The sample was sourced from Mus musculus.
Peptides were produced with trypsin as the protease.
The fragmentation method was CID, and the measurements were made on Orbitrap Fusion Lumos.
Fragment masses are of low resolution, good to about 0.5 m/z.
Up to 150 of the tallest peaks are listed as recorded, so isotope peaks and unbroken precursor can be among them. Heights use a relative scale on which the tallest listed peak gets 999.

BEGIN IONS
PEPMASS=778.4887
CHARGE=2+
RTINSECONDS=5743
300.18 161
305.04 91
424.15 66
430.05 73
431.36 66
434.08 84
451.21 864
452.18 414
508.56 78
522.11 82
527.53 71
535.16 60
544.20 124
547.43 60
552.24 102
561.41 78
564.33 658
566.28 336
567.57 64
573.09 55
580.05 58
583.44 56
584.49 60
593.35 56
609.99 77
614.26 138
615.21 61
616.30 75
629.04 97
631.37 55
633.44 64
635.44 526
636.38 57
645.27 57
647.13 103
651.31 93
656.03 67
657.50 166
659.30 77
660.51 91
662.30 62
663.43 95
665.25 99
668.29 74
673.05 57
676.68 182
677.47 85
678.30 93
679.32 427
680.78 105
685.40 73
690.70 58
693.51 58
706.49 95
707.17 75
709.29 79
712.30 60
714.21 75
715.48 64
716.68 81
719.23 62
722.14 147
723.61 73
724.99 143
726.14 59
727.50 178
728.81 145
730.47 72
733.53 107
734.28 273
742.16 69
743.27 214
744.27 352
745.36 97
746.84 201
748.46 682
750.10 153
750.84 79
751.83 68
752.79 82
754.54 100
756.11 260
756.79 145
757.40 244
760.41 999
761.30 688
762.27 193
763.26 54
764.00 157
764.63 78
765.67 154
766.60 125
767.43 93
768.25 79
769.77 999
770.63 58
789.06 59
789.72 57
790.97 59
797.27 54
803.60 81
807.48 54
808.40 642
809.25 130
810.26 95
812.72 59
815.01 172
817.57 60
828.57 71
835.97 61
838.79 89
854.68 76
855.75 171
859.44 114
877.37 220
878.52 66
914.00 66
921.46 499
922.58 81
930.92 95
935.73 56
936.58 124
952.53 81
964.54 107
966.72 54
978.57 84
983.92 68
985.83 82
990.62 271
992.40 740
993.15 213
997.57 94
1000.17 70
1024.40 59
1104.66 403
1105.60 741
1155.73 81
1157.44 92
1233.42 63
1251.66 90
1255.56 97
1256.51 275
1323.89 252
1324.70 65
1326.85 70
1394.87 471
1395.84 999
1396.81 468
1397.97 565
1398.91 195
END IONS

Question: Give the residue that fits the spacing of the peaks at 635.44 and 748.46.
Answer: The distance between the peaks is 113.02, which fits the residue mass of leucine or isoleucine (L/I), 113.08.

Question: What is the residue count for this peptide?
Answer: It contains 8 residues.

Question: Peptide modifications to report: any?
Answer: Yes, namely a TMTpro tag on the N-terminus and a TMTpro tag on K8.

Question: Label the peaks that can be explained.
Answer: 451.21 is y1, 564.33 is y2, 635.44 is y3, 748.46 is y4, 877.37 is y5, 990.62 is y6, 1104.66 is y7, 566.28 is b2, 679.32 is b3, 808.40 is b4, 921.46 is b5, 992.40 is b6, 1105.60 is b7, 730.47 is y4-H2O, 662.30 is b3-NH3, 424.15 is a1, 651.31 is a3, 964.54 is a6, 769.77 is precursor-H2O 2+, 636.38 is y3 iso1, 809.25 is b4 iso1, 878.52 is y5 iso1, 922.58 is b5 iso1

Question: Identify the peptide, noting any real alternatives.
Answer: [+304.2071]-FNLELAIK[+304.2071] [99%]

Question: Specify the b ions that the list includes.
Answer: b2, b3, b4, b5, b6 and b7.

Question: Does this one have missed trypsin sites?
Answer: None present.

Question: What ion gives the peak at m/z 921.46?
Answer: The ion b5 gives the peak at m/z 921.46; it corresponds to the first 5 residues (FNLEL), charge 1+.

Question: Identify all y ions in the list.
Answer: y1, y2, y3, y4, y5, y6 and y7.